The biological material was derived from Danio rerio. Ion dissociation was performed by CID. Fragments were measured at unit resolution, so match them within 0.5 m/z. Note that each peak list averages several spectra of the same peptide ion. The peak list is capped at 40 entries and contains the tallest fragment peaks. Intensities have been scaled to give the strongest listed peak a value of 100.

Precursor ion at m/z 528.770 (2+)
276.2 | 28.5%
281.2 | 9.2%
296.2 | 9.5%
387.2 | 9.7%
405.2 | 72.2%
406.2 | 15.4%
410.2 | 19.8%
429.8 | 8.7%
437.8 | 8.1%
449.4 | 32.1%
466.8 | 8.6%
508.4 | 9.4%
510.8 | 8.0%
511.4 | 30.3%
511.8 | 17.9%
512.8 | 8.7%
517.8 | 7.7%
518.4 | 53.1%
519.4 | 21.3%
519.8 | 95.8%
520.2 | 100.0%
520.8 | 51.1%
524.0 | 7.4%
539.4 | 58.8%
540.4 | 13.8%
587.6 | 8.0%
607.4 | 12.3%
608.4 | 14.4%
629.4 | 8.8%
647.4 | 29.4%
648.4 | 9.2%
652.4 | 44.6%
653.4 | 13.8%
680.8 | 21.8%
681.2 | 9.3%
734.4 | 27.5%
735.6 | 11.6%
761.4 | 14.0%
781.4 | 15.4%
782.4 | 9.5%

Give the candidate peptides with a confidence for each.
Q(pyro)ALNEIETR (99%)

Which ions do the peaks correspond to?
mz,ion
276.2,y2
296.2,b3
387.2,y3-H2O
405.2,y3
406.2,y3 iso1
410.2,b4
437.8,y7^2
518.4,y4
519.4,y4 iso1
520.2,precursor-H2O^2
539.4,b5
540.4,b5 iso1
629.4,y5-H2O
647.4,y5
648.4,y5 iso1
652.4,b6
653.4,b6 iso1
761.4,y6
781.4,b7
782.4,b7 iso1

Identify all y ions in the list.
y2, y3, y4, y5, y6 and y7.